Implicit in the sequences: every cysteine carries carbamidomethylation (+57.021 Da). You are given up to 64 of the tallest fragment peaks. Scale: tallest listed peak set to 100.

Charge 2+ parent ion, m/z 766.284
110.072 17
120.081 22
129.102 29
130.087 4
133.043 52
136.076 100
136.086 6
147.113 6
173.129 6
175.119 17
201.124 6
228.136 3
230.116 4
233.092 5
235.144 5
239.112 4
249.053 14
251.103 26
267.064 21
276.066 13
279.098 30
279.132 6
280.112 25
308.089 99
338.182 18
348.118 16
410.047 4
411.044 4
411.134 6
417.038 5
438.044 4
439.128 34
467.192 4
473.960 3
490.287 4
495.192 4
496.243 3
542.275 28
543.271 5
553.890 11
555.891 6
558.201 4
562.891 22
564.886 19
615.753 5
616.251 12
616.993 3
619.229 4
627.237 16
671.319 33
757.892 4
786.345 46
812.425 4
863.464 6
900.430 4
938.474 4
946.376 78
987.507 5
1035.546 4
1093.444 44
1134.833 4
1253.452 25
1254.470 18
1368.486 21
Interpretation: YDCFCDEGFYR
Conf.: almost certain, 99%
Alternative assignments: none found
Theoretical neutral mass: 1530.5544 Da
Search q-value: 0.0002
Residues the ladder does not order: G8-F9
Fragment ions:
175.119  y1
338.182  y2
542.275  y4
671.319  y5
786.345  y6
946.376  y7
1093.444  y8
1253.452  y9
627.237  y9++
1368.486  y10
279.098  b2
439.128  b3
251.103  a2
411.134  a3
276.066  internal-DC
120.081  immonium F
133.043  immonium C(cam)
136.076  immonium Y

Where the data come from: Conditions of this sample: organism: Ixodes scapularis; material: saliva. Proteins were subjected to digestion with trypsin. Spectrometer: Q Exactive.